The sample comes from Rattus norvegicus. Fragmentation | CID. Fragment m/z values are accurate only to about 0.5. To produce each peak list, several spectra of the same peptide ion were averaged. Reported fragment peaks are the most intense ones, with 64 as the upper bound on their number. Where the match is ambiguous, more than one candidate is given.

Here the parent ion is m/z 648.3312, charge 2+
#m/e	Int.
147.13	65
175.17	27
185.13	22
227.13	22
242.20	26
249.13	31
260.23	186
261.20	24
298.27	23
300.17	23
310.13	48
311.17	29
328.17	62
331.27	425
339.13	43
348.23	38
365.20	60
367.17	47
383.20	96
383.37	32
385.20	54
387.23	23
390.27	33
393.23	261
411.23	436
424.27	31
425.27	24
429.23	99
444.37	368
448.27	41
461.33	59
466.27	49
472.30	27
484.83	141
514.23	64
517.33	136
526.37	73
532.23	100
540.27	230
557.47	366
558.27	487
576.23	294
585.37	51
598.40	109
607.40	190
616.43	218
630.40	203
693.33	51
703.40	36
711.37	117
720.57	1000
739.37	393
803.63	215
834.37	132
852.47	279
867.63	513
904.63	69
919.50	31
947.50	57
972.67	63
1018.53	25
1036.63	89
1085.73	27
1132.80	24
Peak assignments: y1 +K 147.13 | y2 +L 260.23 | y3 +A 331.27 | y4 +L 444.37 | y5 +L 557.47 | y6 +Y 720.57 | y7 +M[Oxidation] 867.63 | y8++ +T 484.83 | b2 +E[Glu->pyro-Glu]D 227.13 | b3 +T 328.17 | b4 +T 429.23 | b5 +M[Oxidation] 576.23 | b6 +Y 739.37 | b7 +L 852.47 | b9 +LA 1036.63 | y2-H2O 242.20 | b3-H2O 310.13 | b4-H2O 411.23 | b5-H2O 558.27 | b7-H2O 834.37 | b8-H2O 947.50 | b9-H2O 1018.53 | a3 300.17 | a6 711.37
Putative peptide: E[Glu->pyro-Glu]DTTM[Oxidation]YLLALK
Certainty: 0.99
Molecular formula: C58H94N12O19S; Theoretical neutral mass: 1294.6479 Da; Bond coverage: 9 of 10; Source protein: Microsomal triglyceride transfer protein large subunit (Mttp, D4A1W8); Location: 468-478; Organism: Rattus norvegicus